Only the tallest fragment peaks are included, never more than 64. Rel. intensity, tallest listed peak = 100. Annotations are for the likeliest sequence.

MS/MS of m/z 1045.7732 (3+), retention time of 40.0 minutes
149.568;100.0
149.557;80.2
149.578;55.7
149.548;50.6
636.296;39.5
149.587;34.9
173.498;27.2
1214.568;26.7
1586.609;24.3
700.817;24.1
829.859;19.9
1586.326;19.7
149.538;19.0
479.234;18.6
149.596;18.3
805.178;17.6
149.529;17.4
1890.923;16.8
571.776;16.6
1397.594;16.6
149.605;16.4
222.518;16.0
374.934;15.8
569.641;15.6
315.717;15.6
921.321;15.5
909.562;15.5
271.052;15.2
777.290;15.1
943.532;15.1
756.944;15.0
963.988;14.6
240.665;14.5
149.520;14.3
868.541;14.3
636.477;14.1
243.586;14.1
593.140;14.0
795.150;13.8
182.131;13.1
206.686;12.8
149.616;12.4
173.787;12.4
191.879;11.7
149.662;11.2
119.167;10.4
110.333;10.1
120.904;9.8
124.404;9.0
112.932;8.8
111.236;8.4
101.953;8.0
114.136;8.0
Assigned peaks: {"b6++": 479.23, "b8++": 571.78, "b9++": 636.30, "b10++": 700.82, "b12++": 829.86}
Proposed sequence: (+304.21)-EEAHGEQGEEEEEEEEEEDVAENR, 60% / none of these, 40%
Observed mass: 3134.298 Da

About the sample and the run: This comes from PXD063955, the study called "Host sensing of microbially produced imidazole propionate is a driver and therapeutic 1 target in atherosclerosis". This sample is of Mus musculus origin. Protein cleavage by trypsin. Data were collected with HCD fragmentation on Orbitrap Fusion.